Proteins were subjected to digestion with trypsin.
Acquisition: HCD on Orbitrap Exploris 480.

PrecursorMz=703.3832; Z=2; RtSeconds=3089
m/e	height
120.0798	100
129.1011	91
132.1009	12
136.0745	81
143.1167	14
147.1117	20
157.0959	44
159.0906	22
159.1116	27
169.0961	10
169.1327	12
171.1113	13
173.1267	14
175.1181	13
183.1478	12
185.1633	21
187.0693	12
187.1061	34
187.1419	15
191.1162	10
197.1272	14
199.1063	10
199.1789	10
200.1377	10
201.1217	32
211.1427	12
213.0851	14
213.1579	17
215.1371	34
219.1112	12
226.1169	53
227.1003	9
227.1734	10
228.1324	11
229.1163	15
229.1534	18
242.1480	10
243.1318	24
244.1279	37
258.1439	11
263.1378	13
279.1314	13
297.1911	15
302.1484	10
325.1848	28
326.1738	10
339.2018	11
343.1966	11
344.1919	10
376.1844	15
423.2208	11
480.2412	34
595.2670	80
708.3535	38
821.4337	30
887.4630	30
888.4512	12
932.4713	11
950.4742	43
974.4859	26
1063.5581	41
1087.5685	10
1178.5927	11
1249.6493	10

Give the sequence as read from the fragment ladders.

The neutral mass calculated from the precursor m/z 703.3832 and charge 2+ is 1404.752 Da.

y ladder, starting at 19.018 for water plus a proton, read from the C-terminus:
y1 147.1117: +128.0939 = K
y3 423.2208: +276.1091 = tentatively E + F, order unknown
y4 480.2412: +57.0204 = G
y5 595.2670: +115.0258 = a mass that would fit D
y6 708.3535: +113.0865 = L/I
y7 821.4337: +113.0802 = L/I
y8 950.4742: +129.0405 = E
y9 1063.5581: +113.0839 = L/I
y 1249.6493: +186.0912 = tentatively W, or S + V, order unknown
Remainder from the last y ion to MH+: 156.11 = tentatively R, or G + V, order unknown

b ions in order from the N-terminus, measured from a proton (1.007):
b 157.0959: +156.0886 = tentatively R, or G + V, order unknown
b 244.1279: +87.0320 = S
b 343.1966: +99.0687 = V

What the steps support is <gap 156.0886>SVLELL<gap 115.0258>G<gap 276.1091>K; they leave the rest open. Leu and Ile weigh the same, so both are written L.

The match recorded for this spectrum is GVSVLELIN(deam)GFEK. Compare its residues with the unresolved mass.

156.0886 Da is GV, whose residues add up to 156.090.
115.0258 Da is N(deam), whose residues add up to 115.027.
276.1091 Da is FE, whose residues add up to 276.111.
Calculated mass 1404.750 Da; observed 1404.752 Da.

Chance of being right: 99%
Interpreted peaks: immonium F = 120.0798, a_2 = 129.1011, y_1 = 147.1117, b_2 = 157.0959, internal-VS-CO = 159.1116, internal-VS-H2O = 169.0961, internal-VL-CO = 185.1633, internal-VS = 187.1061, internal-LI-CO = 199.1789, internal-IN(deam)-CO = 201.1217, internal-VL = 213.1579, internal-LE-CO = 215.1371, b_3-H2O = 226.1169, internal-LI = 227.1734, internal-IN(deam) = 229.1163, internal-LE = 243.1318, b_3 = 244.1279, y_2-H2O = 258.1439, b_4-H2O = 325.1848, b_4 = 343.1966, y_3 = 423.2208, y_4 = 480.2412, y_5 = 595.2670, y_6 = 708.3535, y_7 = 821.4337, y_8-H2O = 932.4713, y_8 = 950.4742, y_9 = 1063.5581, y_11 = 1249.6493